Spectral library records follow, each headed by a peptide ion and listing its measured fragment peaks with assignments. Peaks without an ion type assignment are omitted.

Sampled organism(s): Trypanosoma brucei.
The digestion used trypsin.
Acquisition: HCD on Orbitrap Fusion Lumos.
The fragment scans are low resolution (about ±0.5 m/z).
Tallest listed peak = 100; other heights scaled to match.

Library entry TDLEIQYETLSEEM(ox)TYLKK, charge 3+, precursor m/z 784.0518
189.1; 51 a2
217.1; 100 b2
275.2; 39 y2
330.2; 49 b3
459.3; 60 b4
620.3; 29 y10-H2O^2
652.5; 30 y5
712.3; 40 y17^3 or b12^2
826.1; 51 y13^2
890.1; 56 y14^2
928.4; 29 y7
946.7; 49 y15^2
1067.9; 29 y17^2
1144.6; 87 y9
1145.6; 61 y9 M+1
1257.7; 38 y10
1358.8; 40 y11
1359.8; 32 y11 M+1
Confidence: 99%